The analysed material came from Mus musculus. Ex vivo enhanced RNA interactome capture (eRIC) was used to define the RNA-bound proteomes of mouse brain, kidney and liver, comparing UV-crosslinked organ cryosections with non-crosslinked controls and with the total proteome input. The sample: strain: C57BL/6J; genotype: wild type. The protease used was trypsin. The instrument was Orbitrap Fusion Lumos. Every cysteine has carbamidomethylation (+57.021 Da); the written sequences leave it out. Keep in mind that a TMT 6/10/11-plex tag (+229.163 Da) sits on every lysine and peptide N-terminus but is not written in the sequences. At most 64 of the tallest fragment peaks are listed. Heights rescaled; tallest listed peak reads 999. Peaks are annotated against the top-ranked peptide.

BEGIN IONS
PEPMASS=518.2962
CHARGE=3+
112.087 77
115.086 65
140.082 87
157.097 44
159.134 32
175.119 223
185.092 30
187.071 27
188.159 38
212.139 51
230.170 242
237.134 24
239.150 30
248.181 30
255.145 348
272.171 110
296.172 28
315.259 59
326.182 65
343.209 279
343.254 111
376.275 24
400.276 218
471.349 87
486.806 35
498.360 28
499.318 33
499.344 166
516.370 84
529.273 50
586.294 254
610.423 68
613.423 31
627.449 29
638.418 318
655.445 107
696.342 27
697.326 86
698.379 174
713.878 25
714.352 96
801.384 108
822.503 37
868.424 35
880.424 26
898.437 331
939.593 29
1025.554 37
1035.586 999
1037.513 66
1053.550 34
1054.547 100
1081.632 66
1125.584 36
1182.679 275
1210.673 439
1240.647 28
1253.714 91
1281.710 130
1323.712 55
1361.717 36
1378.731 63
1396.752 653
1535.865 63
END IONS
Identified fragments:
112.087 immonium R-NH3
157.097 int. GV
175.119 y(1)
185.092 int. PS
187.071 int. GE
230.170 whole tag
255.145 y(2)-NH3
272.171 y(2)
315.259 a(1)
326.182 y(3)-NH3
343.209 y(3)
343.254 b(1)
400.276 b(2)
471.349 a(3)
499.344 b(3)
529.273 y(5)
586.294 y(6)
627.449 a(4)
638.418 b(4)-NH3
655.445 b(4)
696.342 y(7)-H2O
697.326 y(7)-NH3
714.352 y(7)
801.384 y(8)
822.503 b(6)-NH3
880.424 y(9)-H2O
898.437 y(9)
1037.513 y(10)-NH3
1054.547 y(10)
1081.632 b(9)
1182.679 a(10)
1210.673 b(10)
1253.714 a(11)
1281.710 b(11)
Sequences that fit: {"LGVRPSQGGEAPR": 0.99}
PTMs: only the fixed ones; Molecular formula: C63[13C]4H114N21[15N]O20; Calculated monoisotopic mass: 1551.8684 Da; Error: -1.1 ppm; Bonds covered: 12 of 12; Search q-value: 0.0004; Source protein: Fibronectin (Fn1, P11276); Location: 1116-1128; Organism: Mus musculus; Observed mass: 1551.867 Da